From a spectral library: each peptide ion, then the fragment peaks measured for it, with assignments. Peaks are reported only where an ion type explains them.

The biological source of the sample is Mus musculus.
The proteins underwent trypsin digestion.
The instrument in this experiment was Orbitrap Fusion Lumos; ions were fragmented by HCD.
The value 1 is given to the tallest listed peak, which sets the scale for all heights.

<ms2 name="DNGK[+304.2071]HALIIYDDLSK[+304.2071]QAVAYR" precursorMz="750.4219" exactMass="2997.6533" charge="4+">
<data>
<p mz="110.071" intensity="0.71" assignment="immonium H"/>
<p mz="136.075" intensity="0.21" assignment="immonium Y"/>
<p mz="175.119" intensity="0.49" assignment="y1"/>
<p mz="305.214" intensity="0.58" assignment="tag ion"/>
<p mz="428.734" intensity="0.51" assignment="b5++"/>
<p mz="455.247" intensity="0.13" assignment="b6-H2O++"/>
<p mz="455.740" intensity="0.18" assignment="b6-NH3++"/>
<p mz="464.253" intensity="1.00" assignment="b6++"/>
<p mz="512.284" intensity="0.21" assignment="b7-NH3++"/>
<p mz="520.794" intensity="1.00" assignment="b7++"/>
<p mz="577.337" intensity="0.18" assignment="b8++"/>
<p mz="670.404" intensity="0.22" assignment="y9++"/>
<p mz="670.907" intensity="0.25" assignment="y9++ M+1"/>
<p mz="719.399" intensity="0.48" assignment="b4"/>
<p mz="727.919" intensity="0.25" assignment="y10++"/>
<p mz="785.430" intensity="0.23" assignment="y11++"/>
<p mz="866.964" intensity="0.31" assignment="y12++"/>
<p mz="867.466" intensity="0.41" assignment="y12++ M+1"/>
<p mz="923.500" intensity="0.37" assignment="y13++"/>
<p mz="924.008" intensity="0.59" assignment="y13++ M+1"/>
<p mz="980.049" intensity="0.23" assignment="y14++"/>
<p mz="980.552" intensity="0.51" assignment="y14++ M+1"/>
<p mz="1036.589" intensity="0.34" assignment="y15++"/>
<p mz="1037.087" intensity="0.55" assignment="y15++ M+1"/>
<p mz="1072.107" intensity="0.14" assignment="y16++"/>
<p mz="1072.609" intensity="0.29" assignment="y16++ M+1"/>
</data>
</ms2>
Certainty: 99%

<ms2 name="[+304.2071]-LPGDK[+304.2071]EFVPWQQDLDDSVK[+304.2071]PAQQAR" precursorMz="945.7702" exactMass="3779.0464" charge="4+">
<data>
<p mz="175.118" intensity="0.12" assignment="y1"/>
<p mz="256.144" intensity="0.07" assignment="PW-CO internal"/>
<p mz="284.139" intensity="0.11" assignment="PW internal"/>
<p mz="305.214" intensity="0.31" assignment="tag ion"/>
<p mz="390.303" intensity="0.23" assignment="a1"/>
<p mz="412.197" intensity="0.15" assignment="PWQ internal"/>
<p mz="418.298" intensity="1.00" assignment="b1"/>
<p mz="502.274" intensity="0.06" assignment="y4"/>
<p mz="540.256" intensity="0.05" assignment="PWQQ internal"/>
<p mz="551.835" intensity="0.08" assignment="y7++"/>
<p mz="624.877" intensity="0.21" assignment="b6++"/>
<p mz="644.886" intensity="0.46" assignment="y9++"/>
<p mz="655.284" intensity="0.12" assignment="PWQQD internal"/>
<p mz="670.364" intensity="0.75" assignment="y6"/>
<p mz="687.400" intensity="0.26" assignment="b4"/>
<p mz="698.410" intensity="0.53" assignment="b7++"/>
<p mz="702.402" intensity="0.23" assignment="y10++"/>
<p mz="747.945" intensity="0.62" assignment="b8++"/>
<p mz="808.489" intensity="0.08" assignment="K[+304.2071]EFV internal"/>
<p mz="816.455" intensity="0.23" assignment="y12++"/>
<p mz="831.454" intensity="0.07" assignment="PGDK[+304.2071]E internal"/>
<p mz="873.969" intensity="0.09" assignment="y13++"/>
<p mz="929.486" intensity="0.07" assignment="y14-NH3++"/>
<p mz="938.000" intensity="0.05" assignment="y14++"/>
<p mz="953.538" intensity="0.08" assignment="b11++"/>
<p mz="978.518" intensity="0.08" assignment="PGDK[+304.2071]EF internal"/>
<p mz="993.513" intensity="0.05" assignment="y15-NH3++"/>
<p mz="1031.890" intensity="0.08" assignment="y21+++"/>
<p mz="1037.563" intensity="0.06" assignment="b19+++"/>
<p mz="1075.085" intensity="0.07" assignment="b13++"/>
<p mz="1102.667" intensity="0.13" assignment="y7"/>
<p mz="1121.593" intensity="0.16" assignment="y24+++"/>
<p mz="1135.078" intensity="0.05" assignment="y17-NH3++"/>
<p mz="1143.594" intensity="0.42" assignment="y17++"/>
<p mz="1288.766" intensity="0.13" assignment="y9"/>
<p mz="1395.821" intensity="0.07" assignment="b7"/>
<p mz="1403.799" intensity="0.11" assignment="y10"/>
<p mz="1494.881" intensity="0.10" assignment="b8"/>
<p mz="1518.817" intensity="0.07" assignment="y11"/>
<p mz="1631.897" intensity="0.06" assignment="y12"/>
</data>
</ms2>
Certainty: 99%

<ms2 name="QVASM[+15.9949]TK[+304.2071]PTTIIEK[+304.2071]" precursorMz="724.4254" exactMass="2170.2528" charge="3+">
<data>
<p mz="200.139" intensity="0.70" assignment="a2"/>
<p mz="210.124" intensity="0.17" assignment="b2-H2O"/>
<p mz="228.134" intensity="0.31" assignment="b2"/>
<p mz="281.161" intensity="0.11" assignment="b3-H2O"/>
<p mz="282.145" intensity="0.36" assignment="b3-NH3"/>
<p mz="299.171" intensity="0.18" assignment="b3"/>
<p mz="300.156" intensity="0.11" assignment="PTT internal"/>
<p mz="305.214" intensity="0.56" assignment="tag ion"/>
<p mz="369.177" intensity="0.09" assignment="b4-NH3"/>
<p mz="413.240" intensity="0.10" assignment="PTTI internal"/>
<p mz="451.320" intensity="0.71" assignment="y1"/>
<p mz="516.347" intensity="0.24" assignment="TK[+304.2071]-H2O internal"/>
<p mz="524.792" intensity="0.22" assignment="b7-H2O++"/>
<p mz="534.358" intensity="0.15" assignment="TK[+304.2071] internal"/>
<p mz="562.358" intensity="0.12" assignment="y2-H2O"/>
<p mz="580.363" intensity="0.86" assignment="y2"/>
<p mz="683.374" intensity="0.08" assignment="b10++"/>
<p mz="693.447" intensity="0.96" assignment="y3"/>
<p mz="768.426" intensity="0.11" assignment="SM[+15.9949]TK[+304.2071] internal"/>
<p mz="769.494" intensity="0.13" assignment="y8++"/>
<p mz="806.531" intensity="0.28" assignment="y4"/>
<p mz="820.022" intensity="0.10" assignment="y9++"/>
<p mz="905.054" intensity="0.15" assignment="y11-CH4SO++"/>
<p mz="907.579" intensity="0.22" assignment="y5"/>
<p mz="937.051" intensity="0.09" assignment="y11++"/>
<p mz="940.572" intensity="0.20" assignment="y12-CH4SO++"/>
<p mz="972.569" intensity="0.14" assignment="y12++"/>
<p mz="1008.627" intensity="0.10" assignment="y6"/>
<p mz="1049.562" intensity="0.14" assignment="b7-NH3"/>
<p mz="1087.666" intensity="0.08" assignment="y7-H2O"/>
<p mz="1105.680" intensity="1.00" assignment="y7"/>
</data>
</ms2>
Certainty: 99%

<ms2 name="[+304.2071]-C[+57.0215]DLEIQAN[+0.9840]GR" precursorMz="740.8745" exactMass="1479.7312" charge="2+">
<data>
<p mz="158.092" intensity="0.06" assignment="y1-NH3"/>
<p mz="175.119" intensity="0.10" assignment="y1"/>
<p mz="215.114" intensity="0.04" assignment="y2-NH3"/>
<p mz="232.141" intensity="1.00" assignment="y2"/>
<p mz="305.214" intensity="0.05" assignment="tag ion"/>
<p mz="329.157" intensity="0.04" assignment="y3-H2O"/>
<p mz="330.142" intensity="0.06" assignment="y3-NH3"/>
<p mz="347.167" intensity="0.18" assignment="y3"/>
<p mz="401.178" intensity="0.02" assignment="y4-NH3"/>
<p mz="418.204" intensity="0.03" assignment="y4"/>
<p mz="437.251" intensity="0.01" assignment="a1"/>
<p mz="465.245" intensity="0.04" assignment="b1"/>
<p mz="546.263" intensity="0.03" assignment="y5"/>
<p mz="580.272" intensity="0.13" assignment="b2"/>
<p mz="659.347" intensity="0.08" assignment="y6"/>
<p mz="693.356" intensity="0.05" assignment="b3"/>
<p mz="788.396" intensity="0.02" assignment="y7"/>
<p mz="794.402" intensity="0.02" assignment="a4"/>
<p mz="822.399" intensity="0.26" assignment="b4"/>
<p mz="901.476" intensity="0.17" assignment="y8"/>
<p mz="935.484" intensity="0.11" assignment="b5"/>
<p mz="1016.501" intensity="0.02" assignment="y9"/>
<p mz="1063.540" intensity="0.08" assignment="b6"/>
<p mz="1134.577" intensity="0.03" assignment="b7"/>
<p mz="1249.607" intensity="0.13" assignment="b8"/>
</data>
</ms2>
Certainty: 99%

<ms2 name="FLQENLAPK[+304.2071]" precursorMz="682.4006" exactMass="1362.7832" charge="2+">
<data>
<p mz="101.071" intensity="0.07" assignment="immonium Q"/>
<p mz="120.081" intensity="0.08" assignment="immonium F"/>
<p mz="228.135" intensity="0.03" assignment="NL internal"/>
<p mz="230.114" intensity="0.02" assignment="QE-CO internal"/>
<p mz="233.165" intensity="0.11" assignment="a2"/>
<p mz="240.098" intensity="0.01" assignment="QE-H2O internal"/>
<p mz="242.150" intensity="0.04" assignment="LQ internal"/>
<p mz="244.093" intensity="0.02" assignment="EN internal"/>
<p mz="258.109" intensity="0.08" assignment="QE internal"/>
<p mz="261.160" intensity="0.06" assignment="b2"/>
<p mz="299.172" intensity="0.02" assignment="NLA internal"/>
<p mz="305.214" intensity="0.07" assignment="tag ion"/>
<p mz="339.166" intensity="0.02" assignment="ENL-H2O internal"/>
<p mz="354.142" intensity="0.02" assignment="QEN-H2O internal"/>
<p mz="357.177" intensity="0.03" assignment="ENL internal"/>
<p mz="371.191" intensity="0.02" assignment="LQE internal"/>
<p mz="372.152" intensity="0.05" assignment="QEN internal"/>
<p mz="389.219" intensity="0.05" assignment="b3"/>
<p mz="451.320" intensity="0.23" assignment="y1"/>
<p mz="485.236" intensity="0.03" assignment="LQEN internal"/>
<p mz="518.261" intensity="0.02" assignment="b4"/>
<p mz="548.373" intensity="1.00" assignment="y2"/>
<p mz="601.400" intensity="0.03" assignment="y3-H2O"/>
<p mz="615.277" intensity="0.03" assignment="b5-NH3"/>
<p mz="619.411" intensity="0.29" assignment="y3"/>
<p mz="632.306" intensity="0.01" assignment="b5"/>
<p mz="732.495" intensity="0.05" assignment="y4"/>
<p mz="745.387" intensity="0.03" assignment="b6"/>
<p mz="799.400" intensity="0.01" assignment="b7-NH3"/>
<p mz="846.536" intensity="0.05" assignment="y5"/>
<p mz="975.581" intensity="0.04" assignment="y6"/>
</data>
</ms2>
Certainty: 99%

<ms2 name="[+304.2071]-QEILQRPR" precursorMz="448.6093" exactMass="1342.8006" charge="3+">
<data>
<p mz="101.071" intensity="0.09" assignment="immonium Q"/>
<p mz="102.055" intensity="0.16" assignment="immonium E"/>
<p mz="112.087" intensity="0.12" assignment="immonium R-NH3"/>
<p mz="175.119" intensity="0.38" assignment="y1"/>
<p mz="242.150" intensity="0.07" assignment="LQ internal"/>
<p mz="254.162" intensity="0.07" assignment="y2-H2O"/>
<p mz="255.146" intensity="0.16" assignment="y2-NH3"/>
<p mz="272.172" intensity="0.53" assignment="y2"/>
<p mz="305.215" intensity="0.33" assignment="tag ion"/>
<p mz="335.211" intensity="0.11" assignment="y5++"/>
<p mz="391.754" intensity="0.35" assignment="y6++"/>
<p mz="405.280" intensity="0.07" assignment="a1"/>
<p mz="411.247" intensity="0.20" assignment="y3-NH3"/>
<p mz="428.273" intensity="0.06" assignment="y3"/>
<p mz="433.274" intensity="0.58" assignment="b1"/>
<p mz="534.318" intensity="0.11" assignment="a2"/>
<p mz="539.306" intensity="0.60" assignment="y4-NH3"/>
<p mz="556.333" intensity="0.17" assignment="y4"/>
<p mz="562.317" intensity="1.00" assignment="b2"/>
<p mz="652.391" intensity="0.77" assignment="y5-NH3"/>
<p mz="669.417" intensity="0.21" assignment="y5"/>
<p mz="675.402" intensity="0.24" assignment="b3"/>
<p mz="765.475" intensity="0.30" assignment="y6-NH3"/>
<p mz="782.501" intensity="0.13" assignment="y6"/>
<p mz="788.485" intensity="0.06" assignment="b4"/>
<p mz="894.518" intensity="0.40" assignment="y7-NH3"/>
<p mz="911.544" intensity="0.16" assignment="y7"/>
</data>
</ms2>
Certainty: 99%